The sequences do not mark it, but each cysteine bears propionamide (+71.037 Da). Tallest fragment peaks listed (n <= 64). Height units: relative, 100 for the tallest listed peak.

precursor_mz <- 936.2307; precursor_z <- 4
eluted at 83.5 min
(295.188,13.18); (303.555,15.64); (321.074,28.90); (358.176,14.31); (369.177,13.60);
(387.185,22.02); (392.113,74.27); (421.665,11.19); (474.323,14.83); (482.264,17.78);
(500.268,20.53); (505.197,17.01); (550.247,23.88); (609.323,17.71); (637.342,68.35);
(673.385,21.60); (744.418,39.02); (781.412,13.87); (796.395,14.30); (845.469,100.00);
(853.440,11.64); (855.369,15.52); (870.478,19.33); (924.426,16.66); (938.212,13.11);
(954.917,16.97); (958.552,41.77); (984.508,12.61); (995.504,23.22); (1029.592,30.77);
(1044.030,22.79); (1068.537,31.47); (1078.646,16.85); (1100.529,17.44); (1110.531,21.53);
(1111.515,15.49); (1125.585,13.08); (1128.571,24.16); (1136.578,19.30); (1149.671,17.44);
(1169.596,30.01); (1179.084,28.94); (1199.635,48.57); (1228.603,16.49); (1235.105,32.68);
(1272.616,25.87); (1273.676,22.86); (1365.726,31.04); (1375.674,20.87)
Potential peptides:
1) LGSELKLEDTLWTGLTDTHVQMPM(+15.99)AITAENLAVK - 90%
Modifications: oxidation on M24 | Molecular formula: C164H269N41O54S2 | Share of listed intensity explained: 46% | Cleavages seen: 12 of 33 | Protein match: 3-ketoacyl-CoA thiolase, mitochondrial (ACAA2, Q3T0R7) | Position in protein: 138-171 | Organism: Bos taurus | Order not fixed by the main ion series: L1-E4, K6-L11, G14-Q21, P23-M24, E29-K34
Identified fragments: b4-H2O 369.177; b4 387.185; b5-H2O 482.264; b5 500.268; y12++ 637.342; y6 673.385; y7 744.418; y8 845.469; y9 958.552; y10 1029.592; y21++ 1128.571; b21++ 1169.596; y22++ 1179.084; b11 1199.635; b22++ 1235.105; y12 1273.676

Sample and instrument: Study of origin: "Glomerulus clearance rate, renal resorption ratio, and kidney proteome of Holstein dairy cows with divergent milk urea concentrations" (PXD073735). The biological material was derived from Bos taurus. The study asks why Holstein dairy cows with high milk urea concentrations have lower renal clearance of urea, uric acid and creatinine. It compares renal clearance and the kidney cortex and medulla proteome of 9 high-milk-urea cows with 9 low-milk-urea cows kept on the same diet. Protein cleavage by trypsin. What were the spectra measured on? Q Exactive HF.